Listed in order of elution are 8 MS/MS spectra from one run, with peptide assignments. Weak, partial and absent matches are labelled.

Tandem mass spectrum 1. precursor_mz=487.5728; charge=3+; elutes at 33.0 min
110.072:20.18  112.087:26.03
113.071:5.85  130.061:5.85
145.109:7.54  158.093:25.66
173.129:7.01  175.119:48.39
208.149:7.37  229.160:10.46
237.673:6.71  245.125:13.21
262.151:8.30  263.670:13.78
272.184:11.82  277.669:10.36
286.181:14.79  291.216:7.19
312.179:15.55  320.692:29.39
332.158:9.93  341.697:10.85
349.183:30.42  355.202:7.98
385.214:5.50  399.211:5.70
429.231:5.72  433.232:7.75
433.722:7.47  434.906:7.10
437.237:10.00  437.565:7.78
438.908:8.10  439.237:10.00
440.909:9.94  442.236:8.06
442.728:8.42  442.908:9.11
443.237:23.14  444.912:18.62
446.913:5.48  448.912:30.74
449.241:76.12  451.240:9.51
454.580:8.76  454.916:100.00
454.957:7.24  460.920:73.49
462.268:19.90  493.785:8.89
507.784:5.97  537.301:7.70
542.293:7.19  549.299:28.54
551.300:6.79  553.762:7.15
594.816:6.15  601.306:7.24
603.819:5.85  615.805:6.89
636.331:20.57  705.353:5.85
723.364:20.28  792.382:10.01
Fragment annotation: 175.119 -> y1 | 262.151 -> y2 | 349.183 -> y3 | 462.268 -> y4 | 549.299 -> y5 | 636.331 -> y6 | 723.364 -> y7 | 229.160 -> b2 2+ | 286.181 -> b3 2+ | 158.093 -> y1-NH3 | 245.125 -> y2-NH3 | 332.158 -> y3-NH3 | 705.353 -> y7-H2O | 792.382 -> y8-H3PO4 | 277.669 -> b3-NH3 2+ | 320.692 -> b4-H3PO4 2+ | 451.240 -> b7-H3PO4 2+ | 507.784 -> b8-H3PO4 2+ | 551.300 -> b9-H3PO4 2+ | 594.816 -> b10-H3PO4 2+ | 454.916 -> p-H3PO4 3+ | 112.087 -> imm R-NH3 | 145.109 -> tag ion
Candidate sequences: {"[+144.1021]-RRNS[+79.9663]SSSLSSR": "high"}
Mods: an iTRAQ 4-plex tag on the N-terminus and phosphorylation on S4 | Precursor mass error: -3.3 ppm

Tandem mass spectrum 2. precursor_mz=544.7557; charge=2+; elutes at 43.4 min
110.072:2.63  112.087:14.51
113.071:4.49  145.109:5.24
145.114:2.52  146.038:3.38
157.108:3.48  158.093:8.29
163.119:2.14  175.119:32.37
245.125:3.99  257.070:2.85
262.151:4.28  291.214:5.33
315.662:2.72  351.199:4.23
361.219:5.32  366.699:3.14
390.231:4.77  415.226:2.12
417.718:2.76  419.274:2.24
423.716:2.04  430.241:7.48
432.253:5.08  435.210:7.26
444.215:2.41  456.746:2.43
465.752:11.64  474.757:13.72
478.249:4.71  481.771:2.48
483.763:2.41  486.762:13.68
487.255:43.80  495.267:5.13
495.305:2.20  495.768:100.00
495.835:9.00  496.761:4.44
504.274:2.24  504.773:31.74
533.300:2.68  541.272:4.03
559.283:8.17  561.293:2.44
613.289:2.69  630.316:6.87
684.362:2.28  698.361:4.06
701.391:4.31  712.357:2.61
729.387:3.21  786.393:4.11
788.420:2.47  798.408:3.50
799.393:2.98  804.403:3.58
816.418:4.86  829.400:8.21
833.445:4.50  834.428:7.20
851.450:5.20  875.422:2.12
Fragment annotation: 175.119 -> y1 | 262.151 -> y2 | 361.219 -> y3 | 432.253 -> b2 | 561.293 -> b3 | 157.108 -> y1-H2O | 158.093 -> y1-NH3 | 245.125 -> y2-NH3 | 430.241 -> y4-H3PO4 | 559.283 -> y5-H3PO4 | 415.226 -> b2-NH3 | 630.316 -> b4-H3PO4 | 315.662 -> b4-H3PO4 2+ | 729.387 -> b5-H3PO4 | 816.418 -> b6-H3PO4 | 533.300 -> a3 | 495.768 -> p-H3PO4 2+ | 112.087 -> imm R-NH3 | 145.109 -> tag ion
Candidate sequences: {"[+144.1021]-MRES[+79.9663]VSR": "high"}
Mods: an iTRAQ 4-plex tag on the N-terminus and phosphorylation on S4 | Precursor mass error: +0.1 ppm

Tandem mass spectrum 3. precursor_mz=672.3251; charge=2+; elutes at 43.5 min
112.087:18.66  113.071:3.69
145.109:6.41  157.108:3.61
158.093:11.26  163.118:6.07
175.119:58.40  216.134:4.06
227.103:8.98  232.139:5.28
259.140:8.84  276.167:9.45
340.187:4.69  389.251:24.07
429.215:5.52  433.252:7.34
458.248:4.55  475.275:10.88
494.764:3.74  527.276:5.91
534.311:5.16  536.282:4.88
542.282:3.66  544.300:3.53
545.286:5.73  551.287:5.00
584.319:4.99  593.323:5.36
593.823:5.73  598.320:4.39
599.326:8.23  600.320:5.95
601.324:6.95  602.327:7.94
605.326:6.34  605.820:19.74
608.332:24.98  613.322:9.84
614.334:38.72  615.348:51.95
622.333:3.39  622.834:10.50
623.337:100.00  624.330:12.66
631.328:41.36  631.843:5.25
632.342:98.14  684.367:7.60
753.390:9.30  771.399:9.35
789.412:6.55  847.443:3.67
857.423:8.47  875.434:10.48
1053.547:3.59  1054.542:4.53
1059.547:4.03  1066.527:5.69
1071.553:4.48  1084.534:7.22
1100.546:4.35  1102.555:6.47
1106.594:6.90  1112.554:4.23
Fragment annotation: 175.119 -> y1 | 276.167 -> y2 | 389.251 -> y3 | 615.348 -> y5 | 232.139 -> b1 | 475.275 -> b3 | 157.108 -> y1-H2O | 158.093 -> y1-NH3 | 259.140 -> y2-NH3 | 598.320 -> y5-NH3 | 684.367 -> y6-H3PO4 | 771.399 -> y7-H3PO4 | 458.248 -> b3-NH3 | 544.300 -> b4-H2O | 631.328 -> b5-H3PO4 | 857.423 -> b7-H3PO4 | 429.215 -> b7-H3PO4 2+ | 1071.553 -> b9-H3PO4 | 536.282 -> b9-H3PO4 2+ | 623.337 -> p-H3PO4 2+ | 227.103 -> internal PE | 340.187 -> internal PEL | 112.087 -> imm R-NH3 | 145.109 -> tag ion
Candidate sequences: {"[+144.1021]-SSRSS[+79.9663]PELTR": "high"}
Mods: an iTRAQ 4-plex tag on the N-terminus and phosphorylation on S5 | Precursor mass error: -0.6 ppm

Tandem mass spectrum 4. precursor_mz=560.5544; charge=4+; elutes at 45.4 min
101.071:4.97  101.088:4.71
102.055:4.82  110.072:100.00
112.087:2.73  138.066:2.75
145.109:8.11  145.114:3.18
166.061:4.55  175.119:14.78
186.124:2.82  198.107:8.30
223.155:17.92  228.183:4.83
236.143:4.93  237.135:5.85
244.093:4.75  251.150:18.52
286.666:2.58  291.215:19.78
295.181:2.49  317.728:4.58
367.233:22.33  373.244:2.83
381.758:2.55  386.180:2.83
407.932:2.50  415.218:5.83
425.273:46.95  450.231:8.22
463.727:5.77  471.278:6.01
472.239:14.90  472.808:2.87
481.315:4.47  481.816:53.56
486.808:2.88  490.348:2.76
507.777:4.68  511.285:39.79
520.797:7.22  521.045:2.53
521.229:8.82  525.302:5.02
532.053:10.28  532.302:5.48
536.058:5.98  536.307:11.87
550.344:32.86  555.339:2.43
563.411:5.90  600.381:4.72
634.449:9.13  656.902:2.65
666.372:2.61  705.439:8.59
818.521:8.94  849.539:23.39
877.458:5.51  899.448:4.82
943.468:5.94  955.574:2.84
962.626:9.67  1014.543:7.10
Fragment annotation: 291.215 -> y1 | 563.411 -> y2 | 634.449 -> y3 | 317.728 -> y3 2+ | 381.758 -> y4 2+ | 849.539 -> y5 | 425.273 -> y5 2+ | 962.626 -> y6 | 481.816 -> y6 2+ | 550.344 -> y7 2+ | 367.233 -> y7 3+ | 656.902 -> y9 2+ | 521.229 -> b7 2+ | 373.244 -> y4-NH3 2+ | 472.808 -> y6-H2O 2+ | 471.278 -> b3-H3PO4 | 236.143 -> b3-H3PO4 2+ | 286.666 -> b4-H3PO4 2+ | 415.218 -> b6-H3PO4 2+ | 943.468 -> b7-H3PO4 | 472.239 -> b7-H3PO4 2+ | 536.058 -> p-H3PO4 4+ | 223.155 -> internal HL-CO | 237.135 -> internal VH | 244.093 -> internal EN | 251.150 -> internal HL | 101.071 -> imm Q | 102.055 -> imm E | 110.072 -> imm H | 112.087 -> imm R-NH3 | 145.109 -> tag ion | 536.307 -> p-H3PO4 4+ iso1
Candidate sequences: {"[+144.1021]-RTS[+79.9663]TQENVHLSQAK[+144.1021]K[+144.1021]": "medium", "[+144.1021]-RT[+79.9663]STQENVHLSQAK[+144.1021]K[+144.1021]": "very low"}

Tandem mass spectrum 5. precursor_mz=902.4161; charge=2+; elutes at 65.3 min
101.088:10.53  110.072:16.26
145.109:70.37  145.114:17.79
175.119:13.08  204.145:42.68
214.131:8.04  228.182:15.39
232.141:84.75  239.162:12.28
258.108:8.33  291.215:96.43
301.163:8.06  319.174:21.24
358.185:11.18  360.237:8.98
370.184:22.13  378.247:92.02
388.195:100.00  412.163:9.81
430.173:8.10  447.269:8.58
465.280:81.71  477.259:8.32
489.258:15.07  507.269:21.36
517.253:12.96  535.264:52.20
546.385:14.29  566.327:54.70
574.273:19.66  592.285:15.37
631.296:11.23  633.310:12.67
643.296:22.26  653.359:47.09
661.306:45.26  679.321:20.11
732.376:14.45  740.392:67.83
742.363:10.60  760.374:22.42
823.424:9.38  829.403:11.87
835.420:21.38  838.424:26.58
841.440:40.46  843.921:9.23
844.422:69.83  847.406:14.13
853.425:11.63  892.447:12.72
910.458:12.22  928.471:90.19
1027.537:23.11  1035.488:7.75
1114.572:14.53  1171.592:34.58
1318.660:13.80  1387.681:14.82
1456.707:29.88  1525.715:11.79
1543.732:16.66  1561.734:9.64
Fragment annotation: 291.215 -> y1 | 378.247 -> y2 | 465.280 -> y3 | 566.327 -> y4 | 653.359 -> y5 | 740.392 -> y6 | 841.440 -> y7 | 928.471 -> y8 | 1027.537 -> y9 | 1114.572 -> y10 | 1171.592 -> y11 | 1318.660 -> y12 | 232.141 -> b1 | 319.174 -> b2 | 360.237 -> y2-H2O | 447.269 -> y3-H2O | 823.424 -> y7-H2O | 910.458 -> y8-H2O | 1387.681 -> y13-H3PO4 | 301.163 -> b2-H2O | 388.195 -> b3-H3PO4 | 535.264 -> b4-H3PO4 | 592.285 -> b5-H3PO4 | 679.321 -> b6-H3PO4 | 204.145 -> a1 | 853.425 -> p-H3PO4 2+ | 145.109 -> tag ion
Candidate sequences: {"[+144.1021]-SSS[+79.9663]FGSVSTSSTSSK[+144.1021]": "high"}
Mods: an iTRAQ 4-plex tag on the N-terminus, phosphorylation on S3 and an iTRAQ 4-plex tag on K15 | Precursor mass error: -0.1 ppm

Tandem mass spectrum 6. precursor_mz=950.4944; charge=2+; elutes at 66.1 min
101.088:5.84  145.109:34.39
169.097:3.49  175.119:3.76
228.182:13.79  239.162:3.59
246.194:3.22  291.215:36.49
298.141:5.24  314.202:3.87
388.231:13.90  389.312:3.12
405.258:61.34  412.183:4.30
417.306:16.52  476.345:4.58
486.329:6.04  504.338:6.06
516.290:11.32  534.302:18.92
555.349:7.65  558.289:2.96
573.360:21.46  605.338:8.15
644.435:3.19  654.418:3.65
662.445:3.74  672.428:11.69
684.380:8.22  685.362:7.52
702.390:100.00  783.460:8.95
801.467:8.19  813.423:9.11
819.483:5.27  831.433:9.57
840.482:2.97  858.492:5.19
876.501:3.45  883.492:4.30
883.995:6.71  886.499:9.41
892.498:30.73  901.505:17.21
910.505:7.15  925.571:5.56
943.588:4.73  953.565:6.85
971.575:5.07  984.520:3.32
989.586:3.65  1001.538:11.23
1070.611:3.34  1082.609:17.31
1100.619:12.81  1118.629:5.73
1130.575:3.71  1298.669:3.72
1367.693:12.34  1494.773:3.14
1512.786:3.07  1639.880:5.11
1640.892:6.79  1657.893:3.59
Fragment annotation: 291.215 -> y1 | 405.258 -> y2 | 534.302 -> y3 | 605.338 -> y4 | 702.390 -> y5 | 831.433 -> y6 | 1001.538 -> y8 | 1130.575 -> y9 | 417.306 -> b1 | 504.338 -> b2 | 388.231 -> y2-NH3 | 516.290 -> y3-H2O | 684.380 -> y5-H2O | 685.362 -> y5-NH3 | 813.423 -> y6-H2O | 984.520 -> y8-NH3 | 1298.669 -> y11-H3PO4 | 486.329 -> b2-H2O | 573.360 -> b3-H3PO4 | 672.428 -> b4-H3PO4 | 801.467 -> b5-H3PO4 | 858.492 -> b6-H3PO4 | 971.575 -> b7-H3PO4 | 1100.619 -> b8-H3PO4 | 389.312 -> a1 | 476.345 -> a2 | 901.505 -> p-H3PO4 2+ | 169.097 -> internal PA | 298.141 -> internal EPA | 412.183 -> internal PAEN | 145.109 -> tag ion
Candidate sequences: {"[+144.1021]-K[+144.1021]SS[+79.9663]VEGLEPAENK[+144.1021]": "fairly high"}
Mods: an iTRAQ 4-plex tag on the N-terminus, an iTRAQ 4-plex tag on K1, phosphorylation on S3 and an iTRAQ 4-plex tag on K13 | Precursor mass error: +1.4 ppm

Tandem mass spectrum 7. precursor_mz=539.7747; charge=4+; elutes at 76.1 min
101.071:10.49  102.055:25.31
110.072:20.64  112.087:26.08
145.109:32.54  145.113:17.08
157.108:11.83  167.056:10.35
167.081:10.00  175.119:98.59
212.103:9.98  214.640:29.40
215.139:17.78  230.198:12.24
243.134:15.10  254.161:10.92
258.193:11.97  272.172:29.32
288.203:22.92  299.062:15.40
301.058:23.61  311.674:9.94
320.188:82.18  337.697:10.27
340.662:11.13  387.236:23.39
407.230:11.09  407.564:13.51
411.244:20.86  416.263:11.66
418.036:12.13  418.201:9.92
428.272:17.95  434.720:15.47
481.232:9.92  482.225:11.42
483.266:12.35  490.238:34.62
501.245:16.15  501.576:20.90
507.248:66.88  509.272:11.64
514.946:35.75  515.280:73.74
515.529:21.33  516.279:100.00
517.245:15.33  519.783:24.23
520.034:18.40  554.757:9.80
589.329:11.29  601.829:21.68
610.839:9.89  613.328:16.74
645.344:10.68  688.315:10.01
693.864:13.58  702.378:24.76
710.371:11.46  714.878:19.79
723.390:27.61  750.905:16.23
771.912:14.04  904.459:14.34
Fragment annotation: 175.119 -> y1 | 428.272 -> y3 | 214.640 -> y3 2+ | 320.188 -> y5 2+ | 258.193 -> b1 | 387.236 -> b2 | 516.279 -> b3 | 613.328 -> b4 | 157.108 -> y1-H2O | 411.244 -> y3-NH3 | 311.674 -> y5-NH3 2+ | 723.390 -> y12-H3PO4 2+ | 771.912 -> y13-H3PO4 2+ | 230.198 -> a1 | 515.280 -> p-H3PO4 4+ | 101.071 -> imm Q | 102.055 -> imm E | 112.087 -> imm R-NH3 | 145.109 -> tag ion | 215.139 -> y3 2+ iso1 | 515.529 -> p-H3PO4 4+ iso1
Candidate sequences: {"[+144.1021]-LEEPPELNRQS[+79.9663]PNPRR": "high"}
Mods: an iTRAQ 4-plex tag on the N-terminus and phosphorylation on S11 | Precursor mass error: +1.8 ppm

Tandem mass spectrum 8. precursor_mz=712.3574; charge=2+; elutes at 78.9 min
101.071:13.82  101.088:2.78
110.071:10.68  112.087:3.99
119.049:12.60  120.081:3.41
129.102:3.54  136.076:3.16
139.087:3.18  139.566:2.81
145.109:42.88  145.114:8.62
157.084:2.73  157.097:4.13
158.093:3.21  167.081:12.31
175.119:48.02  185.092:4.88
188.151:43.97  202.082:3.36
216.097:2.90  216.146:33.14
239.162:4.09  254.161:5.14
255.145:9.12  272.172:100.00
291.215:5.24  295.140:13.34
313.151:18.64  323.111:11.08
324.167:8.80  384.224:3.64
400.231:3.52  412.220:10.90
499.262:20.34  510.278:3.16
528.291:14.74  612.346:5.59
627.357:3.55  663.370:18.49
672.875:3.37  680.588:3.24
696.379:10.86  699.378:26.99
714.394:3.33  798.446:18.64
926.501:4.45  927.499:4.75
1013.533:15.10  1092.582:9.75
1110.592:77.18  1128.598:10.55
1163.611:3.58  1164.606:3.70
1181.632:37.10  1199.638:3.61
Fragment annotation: 175.119 -> y1 | 272.172 -> y2 | 216.146 -> b1 | 400.231 -> b3 | 528.291 -> b4 | 627.357 -> b5 | 714.394 -> b6 | 158.093 -> y1-NH3 | 254.161 -> y2-H2O | 255.145 -> y2-NH3 | 499.262 -> y5-H3PO4 | 612.346 -> y6-H3PO4 | 699.378 -> y7-H3PO4 | 798.446 -> y8-H3PO4 | 926.501 -> y9-H3PO4 | 1013.533 -> y10-H3PO4 | 1110.592 -> y11-H3PO4 | 510.278 -> b4-H2O | 696.379 -> b6-H2O | 188.151 -> a1 | 663.370 -> p-H3PO4 2+ | 157.097 -> internal PS-CO | 167.081 -> internal PS-H2O | 185.092 -> internal PS | 216.097 -> internal SQ | 295.140 -> internal PSQ-H2O | 313.151 -> internal PSQ | 412.220 -> internal PSQV | 101.071 -> imm Q | 112.087 -> imm R-NH3 | 145.109 -> tag ion | 927.499 -> y9-H3PO4 iso1
Candidate sequences: {"[+144.1021]-APSQVSISAS[+79.9663]PR": "fairly high", "[+144.1021]-APSQVSIS[+79.9663]ASPR": "very low"}
Mods: an iTRAQ 4-plex tag on the N-terminus and phosphorylation on S10 | Precursor mass error: +0.9 ppm

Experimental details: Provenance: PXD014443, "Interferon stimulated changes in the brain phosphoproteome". The sample originates from Mus musculus. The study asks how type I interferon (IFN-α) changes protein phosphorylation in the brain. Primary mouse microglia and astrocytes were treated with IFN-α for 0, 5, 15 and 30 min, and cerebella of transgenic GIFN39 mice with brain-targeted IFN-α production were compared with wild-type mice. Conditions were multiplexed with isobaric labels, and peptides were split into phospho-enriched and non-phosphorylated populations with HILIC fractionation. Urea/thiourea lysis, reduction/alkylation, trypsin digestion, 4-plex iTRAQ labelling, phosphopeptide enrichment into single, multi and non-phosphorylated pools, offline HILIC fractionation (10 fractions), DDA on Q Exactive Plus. Conditions of this sample: material: primary astrocytes; extract: singly phosphorylated peptides; fraction: 2. enzyme=trypsin.